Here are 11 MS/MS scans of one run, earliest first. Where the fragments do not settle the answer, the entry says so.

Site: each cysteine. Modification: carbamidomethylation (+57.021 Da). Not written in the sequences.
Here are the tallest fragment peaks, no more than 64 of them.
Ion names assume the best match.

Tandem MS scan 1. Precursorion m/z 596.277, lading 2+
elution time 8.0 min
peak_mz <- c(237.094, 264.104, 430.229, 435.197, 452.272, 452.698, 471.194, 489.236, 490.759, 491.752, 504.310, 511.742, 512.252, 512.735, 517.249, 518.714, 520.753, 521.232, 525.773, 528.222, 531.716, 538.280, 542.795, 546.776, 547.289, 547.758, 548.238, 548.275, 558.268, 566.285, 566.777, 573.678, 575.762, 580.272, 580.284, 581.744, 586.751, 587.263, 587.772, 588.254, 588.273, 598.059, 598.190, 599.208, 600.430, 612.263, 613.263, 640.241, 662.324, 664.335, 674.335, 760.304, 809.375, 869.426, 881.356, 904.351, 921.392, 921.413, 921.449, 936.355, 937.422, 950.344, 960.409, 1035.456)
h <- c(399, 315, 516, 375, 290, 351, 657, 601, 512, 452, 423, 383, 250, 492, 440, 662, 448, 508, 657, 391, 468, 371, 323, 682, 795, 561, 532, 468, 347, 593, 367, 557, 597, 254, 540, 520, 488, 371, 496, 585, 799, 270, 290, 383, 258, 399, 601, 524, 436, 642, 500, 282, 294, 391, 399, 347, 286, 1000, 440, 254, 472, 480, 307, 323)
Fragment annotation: 580.284 is y5 | 921.413 is y8 +PED | 612.263 is b5 | 960.409 is b8 +YQG | 452.698 is y8-NH3^2 | 587.263 is p-H2O^2 | 587.772 is p-NH3^2
Best match: NRPEDYQGGR
ID confidence: 40%
Could also be: anything else (prob. 60%)

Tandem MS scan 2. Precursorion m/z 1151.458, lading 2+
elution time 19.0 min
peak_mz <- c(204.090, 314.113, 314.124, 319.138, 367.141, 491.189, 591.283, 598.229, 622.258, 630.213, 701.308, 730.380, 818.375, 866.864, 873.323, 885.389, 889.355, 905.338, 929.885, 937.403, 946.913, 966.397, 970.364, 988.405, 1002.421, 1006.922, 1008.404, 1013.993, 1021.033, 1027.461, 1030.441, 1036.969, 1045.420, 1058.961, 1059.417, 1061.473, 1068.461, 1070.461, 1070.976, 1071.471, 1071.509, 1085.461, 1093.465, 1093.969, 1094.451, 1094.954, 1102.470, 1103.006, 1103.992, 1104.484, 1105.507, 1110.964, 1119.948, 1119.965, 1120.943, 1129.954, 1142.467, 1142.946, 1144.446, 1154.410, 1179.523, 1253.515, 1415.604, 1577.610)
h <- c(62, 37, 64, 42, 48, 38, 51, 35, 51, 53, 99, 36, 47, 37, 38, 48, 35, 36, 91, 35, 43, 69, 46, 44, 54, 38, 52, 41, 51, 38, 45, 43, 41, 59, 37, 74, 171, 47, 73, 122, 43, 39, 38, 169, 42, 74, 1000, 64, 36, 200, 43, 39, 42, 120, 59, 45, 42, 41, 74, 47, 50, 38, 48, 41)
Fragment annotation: 818.375 is y7 | 1059.417 is y19^2 | 701.308 is y6-H2O | 1002.421 is y9-H3PO4 | 1058.961 is y20-H3PO4^2 | 314.113 is b3-H2O | 889.355 is b9-H2O | 1102.470 is p-H3PO4^2 | 1142.467 is p-H2O^2 | 1142.946 is p-NH3^2
Best match: SPM(+15.99)STNSSVHTGS(+79.97)DVEQDAEK
ID confidence: 30%
Could also be: SPM(+15.99)STNSSVHT(+79.97)GSDVEQDAEK (prob. 10%); S(+79.97)PM(+15.99)STNSSVHTGSDVEQDAEK (prob. 5%); SPM(+15.99)STNSS(+79.97)VHTGSDVEQDAEK (prob. 5%); anything else (prob. 50%)
Too few site-determining ions to place the modification firmly.

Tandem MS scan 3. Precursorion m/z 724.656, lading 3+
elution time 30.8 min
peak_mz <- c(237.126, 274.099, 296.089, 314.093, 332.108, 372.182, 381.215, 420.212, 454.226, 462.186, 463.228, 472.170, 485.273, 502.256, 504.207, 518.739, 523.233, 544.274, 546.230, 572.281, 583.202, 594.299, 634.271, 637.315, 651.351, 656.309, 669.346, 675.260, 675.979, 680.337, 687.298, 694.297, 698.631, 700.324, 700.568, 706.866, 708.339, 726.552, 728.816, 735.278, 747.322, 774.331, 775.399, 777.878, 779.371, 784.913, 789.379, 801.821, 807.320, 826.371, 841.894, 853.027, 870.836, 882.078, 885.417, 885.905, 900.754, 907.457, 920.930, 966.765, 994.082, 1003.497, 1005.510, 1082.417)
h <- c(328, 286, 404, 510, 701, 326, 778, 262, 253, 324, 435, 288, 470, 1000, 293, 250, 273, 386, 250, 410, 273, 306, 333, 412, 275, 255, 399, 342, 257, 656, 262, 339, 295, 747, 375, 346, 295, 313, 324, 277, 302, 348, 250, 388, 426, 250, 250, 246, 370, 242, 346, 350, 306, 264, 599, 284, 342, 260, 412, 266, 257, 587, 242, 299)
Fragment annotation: 1003.497 is y9 | 502.256 is y9^2 | 777.878 is y14^2 | 841.894 is y15^2 +Q | 885.417 is y16^2 +S | 920.930 is y17^2 +A | 332.108 is b3 +(+42.01)-SSD | 675.260 is b7 | 774.331 is b8 +V | 594.299 is y11-H3PO4^2 | 634.271 is y11-H2O^2 | 314.093 is b3-H2O | 472.170 is b5-H2O
Best match: (+42.01)-SSDASQGVITT(+79.97)PPPPSM(+15.99)PHK
ID confidence: 70%
Could also be: (+42.01)-SSDASQGVIT(+79.97)TPPPPSM(+15.99)PHK (prob. 20%)
Too few site-determining ions to place the modification firmly.

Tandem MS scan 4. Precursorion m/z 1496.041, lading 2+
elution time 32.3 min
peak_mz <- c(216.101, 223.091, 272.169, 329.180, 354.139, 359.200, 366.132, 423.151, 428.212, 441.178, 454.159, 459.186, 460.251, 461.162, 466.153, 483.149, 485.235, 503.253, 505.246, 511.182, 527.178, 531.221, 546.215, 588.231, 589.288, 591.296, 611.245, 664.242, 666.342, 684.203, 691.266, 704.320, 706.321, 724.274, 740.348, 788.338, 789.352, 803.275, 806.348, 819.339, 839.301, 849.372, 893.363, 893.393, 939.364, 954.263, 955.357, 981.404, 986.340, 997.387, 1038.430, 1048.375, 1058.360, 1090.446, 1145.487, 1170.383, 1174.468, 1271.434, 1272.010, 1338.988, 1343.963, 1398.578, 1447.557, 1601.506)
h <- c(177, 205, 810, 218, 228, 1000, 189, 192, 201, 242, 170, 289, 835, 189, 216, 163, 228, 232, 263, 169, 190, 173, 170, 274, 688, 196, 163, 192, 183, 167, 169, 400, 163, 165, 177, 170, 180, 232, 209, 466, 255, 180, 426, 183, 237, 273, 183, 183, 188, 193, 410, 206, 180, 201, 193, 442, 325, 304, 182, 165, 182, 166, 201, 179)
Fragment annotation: 272.169 is y2 +PR | 359.200 is y3 +S | 460.251 is y4 +T | 589.288 is y5 +E | 704.320 is y6 +D | 819.339 is y7 +D | 986.340 is y8 +S(+79.97) | 503.253 is b5 | 806.348 is b8 +STD | 893.393 is b9 +S | 1170.383 is y10-H3PO4 | 1271.434 is y11-H3PO4 | 1601.506 is y13-H2O | 1343.963 is y24-NH3^2 | 485.235 is b5-H2O | 788.338 is b8-H2O | 1038.430 is b10-H2O | 329.180 is int(ISQ)
Best match: SISQSSTDSYSSAASYTDS(+79.97)S(+79.97)DDETSPR
ID confidence: 80%
Could also be: SISQSSTDSYSSAASYT(+79.97)DSS(+79.97)DDETSPR (prob. 5%); anything else (prob. 15%)
Too few site-determining ions to place the modification firmly.

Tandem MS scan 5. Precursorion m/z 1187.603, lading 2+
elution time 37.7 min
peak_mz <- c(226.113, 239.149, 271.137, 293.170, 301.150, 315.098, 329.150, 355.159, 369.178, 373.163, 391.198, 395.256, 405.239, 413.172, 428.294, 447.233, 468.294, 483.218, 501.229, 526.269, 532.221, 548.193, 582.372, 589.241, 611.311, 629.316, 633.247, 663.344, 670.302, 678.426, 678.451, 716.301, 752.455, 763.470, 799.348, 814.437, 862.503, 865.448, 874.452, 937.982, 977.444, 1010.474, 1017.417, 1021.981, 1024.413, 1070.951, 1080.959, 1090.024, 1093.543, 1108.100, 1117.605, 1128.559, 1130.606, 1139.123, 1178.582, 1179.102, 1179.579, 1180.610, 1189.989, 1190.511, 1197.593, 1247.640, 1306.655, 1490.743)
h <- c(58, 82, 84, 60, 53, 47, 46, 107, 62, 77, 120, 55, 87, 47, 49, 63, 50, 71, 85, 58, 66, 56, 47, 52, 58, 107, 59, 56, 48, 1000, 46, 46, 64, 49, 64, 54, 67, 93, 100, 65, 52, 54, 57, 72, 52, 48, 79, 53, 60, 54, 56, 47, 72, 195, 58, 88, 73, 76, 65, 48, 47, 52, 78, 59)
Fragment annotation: 678.426 is y6 | 1247.640 is y11 | 1490.743 is y14 +SVG | 373.163 is b4 | 501.229 is b5 +Q | 629.316 is b6 +K | 862.503 is y8-H3PO4 | 355.159 is b4-H2O | 483.218 is b5-H2O | 611.311 is b6-H2O | 1197.593 is b13-NH3 | 1178.582 is p-H2O^2 | 1179.102 is p-NH3^2 | 301.150 is int(TAQ)
Best match: EATAQKPTGSVGSTVTT(+79.97)PPPLVR
ID confidence: 60%
Could also be: EATAQKPTGSVGS(+79.97)TVTTPPPLVR (prob. 10%); EATAQKPTGSVGSTVT(+79.97)TPPPLVR (prob. 5%); anything else (prob. 25%)
Too few site-determining ions to place the modification firmly.

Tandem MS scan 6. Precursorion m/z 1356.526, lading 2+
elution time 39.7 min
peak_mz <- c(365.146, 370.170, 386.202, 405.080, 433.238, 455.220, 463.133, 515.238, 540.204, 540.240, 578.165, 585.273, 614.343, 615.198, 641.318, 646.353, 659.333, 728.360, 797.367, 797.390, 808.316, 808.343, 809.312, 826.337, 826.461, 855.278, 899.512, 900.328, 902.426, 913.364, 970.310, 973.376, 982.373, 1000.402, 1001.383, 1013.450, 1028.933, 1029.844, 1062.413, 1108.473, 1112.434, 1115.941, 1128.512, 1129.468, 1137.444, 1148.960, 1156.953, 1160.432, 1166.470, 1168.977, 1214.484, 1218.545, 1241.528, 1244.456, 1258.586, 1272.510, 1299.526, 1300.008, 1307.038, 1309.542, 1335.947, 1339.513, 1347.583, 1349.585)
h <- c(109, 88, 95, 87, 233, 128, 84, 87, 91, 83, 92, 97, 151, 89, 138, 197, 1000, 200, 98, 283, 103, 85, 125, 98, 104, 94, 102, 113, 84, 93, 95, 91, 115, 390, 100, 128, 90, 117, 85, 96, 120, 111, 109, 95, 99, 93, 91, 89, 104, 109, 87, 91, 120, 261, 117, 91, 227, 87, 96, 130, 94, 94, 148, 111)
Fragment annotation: 433.238 is y4 | 659.333 is y6 +PE | 826.337 is y7 +S(+79.97) | 913.364 is y8 +S | 1000.402 is y9 +S | 1244.456 is y11 +DE | 386.202 is b4 | 641.318 is y6-H2O | 728.360 is y7-H3PO4 | 808.316 is y7-H2O | 809.312 is y7-NH3 | 902.426 is y9-H3PO4 | 982.373 is y9-H2O | 1112.434 is y10-NH3 | 455.220 is b5-H3PO4
Best match: GLNTS(+79.97)QESDDDILDESSS(+79.97)PEGTQK
ID confidence: 45%
Could also be: GLNTSQES(+79.97)DDDILDESSS(+79.97)PEGTQK (prob. 40%); anything else (prob. 15%)
Too few site-determining ions to place the modification firmly.

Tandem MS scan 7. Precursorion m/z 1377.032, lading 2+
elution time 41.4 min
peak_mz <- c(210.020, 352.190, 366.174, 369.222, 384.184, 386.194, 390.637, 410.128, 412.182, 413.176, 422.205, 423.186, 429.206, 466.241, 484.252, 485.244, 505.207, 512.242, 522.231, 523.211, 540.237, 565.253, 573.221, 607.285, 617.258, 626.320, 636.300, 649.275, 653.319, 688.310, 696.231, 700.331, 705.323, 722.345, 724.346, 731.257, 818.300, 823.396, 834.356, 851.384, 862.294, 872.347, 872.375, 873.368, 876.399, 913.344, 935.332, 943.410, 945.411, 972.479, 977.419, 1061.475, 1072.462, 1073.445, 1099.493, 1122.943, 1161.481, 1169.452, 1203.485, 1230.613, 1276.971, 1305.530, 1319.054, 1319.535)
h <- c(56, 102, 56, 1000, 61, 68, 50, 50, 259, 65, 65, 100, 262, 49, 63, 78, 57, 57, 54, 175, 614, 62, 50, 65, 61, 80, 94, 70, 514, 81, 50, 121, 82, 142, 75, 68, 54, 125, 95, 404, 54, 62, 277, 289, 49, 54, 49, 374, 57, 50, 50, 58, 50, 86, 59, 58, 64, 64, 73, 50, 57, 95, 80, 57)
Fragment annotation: nothing assigned
Best match: unknown

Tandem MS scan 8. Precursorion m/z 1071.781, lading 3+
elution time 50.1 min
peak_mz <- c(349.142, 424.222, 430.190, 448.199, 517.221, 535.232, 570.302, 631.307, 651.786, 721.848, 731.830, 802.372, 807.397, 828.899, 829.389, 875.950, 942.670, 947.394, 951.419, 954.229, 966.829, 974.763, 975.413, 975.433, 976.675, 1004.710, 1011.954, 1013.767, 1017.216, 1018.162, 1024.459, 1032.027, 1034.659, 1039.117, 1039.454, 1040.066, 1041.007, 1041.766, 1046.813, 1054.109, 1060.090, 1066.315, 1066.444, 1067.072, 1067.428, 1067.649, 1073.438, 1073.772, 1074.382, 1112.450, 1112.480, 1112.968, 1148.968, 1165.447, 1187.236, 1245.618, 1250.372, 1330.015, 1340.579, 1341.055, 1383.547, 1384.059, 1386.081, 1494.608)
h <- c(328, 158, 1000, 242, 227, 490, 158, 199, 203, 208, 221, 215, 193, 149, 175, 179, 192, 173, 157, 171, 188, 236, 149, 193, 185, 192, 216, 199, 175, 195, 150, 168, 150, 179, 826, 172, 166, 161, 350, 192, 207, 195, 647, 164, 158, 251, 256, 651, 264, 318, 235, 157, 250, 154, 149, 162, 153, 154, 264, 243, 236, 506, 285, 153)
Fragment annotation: 802.372 is y6 | 721.848 is y12^2 | 448.199 is b5 | 535.232 is b6 +S | 430.190 is b5-H2O | 517.221 is b6-H2O | 1039.117 is p-H3PO4^3
Best match: SSSSVSPSSNAPGSCS(+79.97)PDGVDQQLLDDFHR
ID confidence: 20%
Could also be: SSSSVSPSS(+79.97)NAPGSCSPDGVDQQLLDDFHR (prob. 15%); SSSSVSPSSNAPGS(+79.97)CSPDGVDQQLLDDFHR (prob. 10%); SSSSVSPS(+79.97)SNAPGSCSPDGVDQQLLDDFHR (prob. 10%); anything else (prob. 45%)
Too few site-determining ions to place the modification firmly.

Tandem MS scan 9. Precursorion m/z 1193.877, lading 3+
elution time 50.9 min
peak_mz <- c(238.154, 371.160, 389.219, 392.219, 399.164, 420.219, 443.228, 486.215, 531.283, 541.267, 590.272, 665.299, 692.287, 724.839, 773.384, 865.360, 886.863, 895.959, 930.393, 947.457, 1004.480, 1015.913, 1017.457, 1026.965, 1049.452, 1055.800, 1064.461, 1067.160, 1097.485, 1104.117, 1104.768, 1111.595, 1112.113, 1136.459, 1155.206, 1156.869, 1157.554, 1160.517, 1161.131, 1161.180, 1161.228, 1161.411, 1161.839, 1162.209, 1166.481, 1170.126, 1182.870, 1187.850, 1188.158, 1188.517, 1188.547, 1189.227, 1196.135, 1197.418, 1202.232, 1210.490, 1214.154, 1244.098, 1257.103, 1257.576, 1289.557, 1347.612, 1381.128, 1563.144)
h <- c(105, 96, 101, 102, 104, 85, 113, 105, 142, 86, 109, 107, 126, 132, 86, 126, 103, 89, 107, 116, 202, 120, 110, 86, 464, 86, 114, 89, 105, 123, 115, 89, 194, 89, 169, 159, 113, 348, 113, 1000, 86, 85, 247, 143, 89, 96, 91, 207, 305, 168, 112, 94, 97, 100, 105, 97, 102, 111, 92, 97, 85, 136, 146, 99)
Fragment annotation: 865.360 is y7 | 1049.452 is y9 +PS | 1064.461 is y32^3 | 389.219 is b3 +QFI | 531.283 is b5 +AA | 773.384 is b7 +QN | 1111.595 is b11 | 443.228 is b4-NH3 | 1026.965 is b21-NH3^2 | 1257.576 is b26-NH3^2 | 1161.228 is p-H3PO4^3 | 1187.850 is p-H2O^3
Best match: QFIAAQNLGPASGHGTPASS(+79.97)PSSSSLPSPMS(+79.97)PTPR
ID confidence: 10%
Could also be: QFIAAQNLGPASGHGTPASSPSSS(+79.97)SLPSPMS(+79.97)PTPR (prob. 5%); QFIAAQNLGPASGHGTPASSPSS(+79.97)SSLPSPMS(+79.97)PTPR (prob. 5%); QFIAAQNLGPASGHGTPASSPS(+79.97)SSSLPSPMS(+79.97)PTPR (prob. 5%); anything else (prob. 75%)
Too few site-determining ions to place the modification firmly.

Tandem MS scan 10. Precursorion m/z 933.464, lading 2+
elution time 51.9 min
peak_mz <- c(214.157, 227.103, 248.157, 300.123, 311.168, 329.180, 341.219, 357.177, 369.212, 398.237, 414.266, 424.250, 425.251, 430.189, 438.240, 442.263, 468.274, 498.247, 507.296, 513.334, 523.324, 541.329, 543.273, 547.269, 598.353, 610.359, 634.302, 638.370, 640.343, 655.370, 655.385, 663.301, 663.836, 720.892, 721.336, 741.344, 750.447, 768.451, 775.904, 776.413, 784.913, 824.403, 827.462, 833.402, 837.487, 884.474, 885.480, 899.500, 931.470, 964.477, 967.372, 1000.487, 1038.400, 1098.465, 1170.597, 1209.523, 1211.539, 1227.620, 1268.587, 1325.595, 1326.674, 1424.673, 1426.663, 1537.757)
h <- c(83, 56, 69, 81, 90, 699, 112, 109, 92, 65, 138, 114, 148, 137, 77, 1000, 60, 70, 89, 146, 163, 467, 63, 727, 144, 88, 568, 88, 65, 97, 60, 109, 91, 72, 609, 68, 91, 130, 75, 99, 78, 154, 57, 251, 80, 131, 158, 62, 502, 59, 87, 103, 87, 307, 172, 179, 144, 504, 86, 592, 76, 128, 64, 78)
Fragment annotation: nothing assigned
Best match: unassigned

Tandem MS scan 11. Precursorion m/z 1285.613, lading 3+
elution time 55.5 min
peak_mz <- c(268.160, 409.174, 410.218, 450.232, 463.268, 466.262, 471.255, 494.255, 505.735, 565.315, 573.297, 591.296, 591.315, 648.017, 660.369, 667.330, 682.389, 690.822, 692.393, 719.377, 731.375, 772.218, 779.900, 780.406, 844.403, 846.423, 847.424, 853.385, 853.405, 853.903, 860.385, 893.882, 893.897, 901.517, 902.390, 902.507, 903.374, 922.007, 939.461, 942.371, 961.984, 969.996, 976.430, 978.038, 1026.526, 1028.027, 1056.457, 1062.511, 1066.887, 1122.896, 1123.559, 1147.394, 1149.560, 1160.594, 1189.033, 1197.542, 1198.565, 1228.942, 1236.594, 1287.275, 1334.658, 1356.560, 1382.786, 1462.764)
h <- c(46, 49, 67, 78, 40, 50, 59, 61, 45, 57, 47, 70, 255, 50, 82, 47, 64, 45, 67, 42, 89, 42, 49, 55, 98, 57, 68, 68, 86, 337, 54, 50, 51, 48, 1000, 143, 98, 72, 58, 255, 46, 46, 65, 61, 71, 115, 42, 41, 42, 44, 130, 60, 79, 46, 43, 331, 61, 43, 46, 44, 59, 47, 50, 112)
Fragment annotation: 846.423 is y8 | 902.390 is y17^2 | 1197.542 is y23^2 | 505.735 is b10^2 | 1123.559 is b11 +L | 731.375 is b15^2 | 779.900 is b16^2 +P | 1026.526 is b21^2 | 853.405 is y17-H3PO4^2 | 893.882 is y17-NH3^2 | 1189.033 is y23-NH3^2 | 463.268 is b5-H3PO4 | 682.389 is b15-H3PO4^2 | 450.232 is int(PPPSA) | 466.262 is int(PPSAL) | 494.255 is int(PPDAL) | 780.406 is b16^2 M+1
Best match: KPPGT(+79.97)PPPSALPLGAPPPDALPPGPTPEDS(+79.97)PSLETGSR
ID confidence: 35%
Could also be: KPPGTPPPS(+79.97)ALPLGAPPPDALPPGPTPEDS(+79.97)PSLETGSR (prob. 15%); KPPGT(+79.97)PPPSALPLGAPPPDALPPGPT(+79.97)PEDSPSLETGSR (prob. 5%); anything else (prob. 45%)
Too few site-determining ions to place the modification firmly.

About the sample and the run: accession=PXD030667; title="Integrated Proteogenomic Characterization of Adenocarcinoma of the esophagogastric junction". Taxonomy: Homo sapiens. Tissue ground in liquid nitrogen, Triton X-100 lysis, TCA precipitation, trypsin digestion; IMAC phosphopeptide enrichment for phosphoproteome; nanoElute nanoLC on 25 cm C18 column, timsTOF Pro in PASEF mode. Proteins were cut into peptides with trypsin.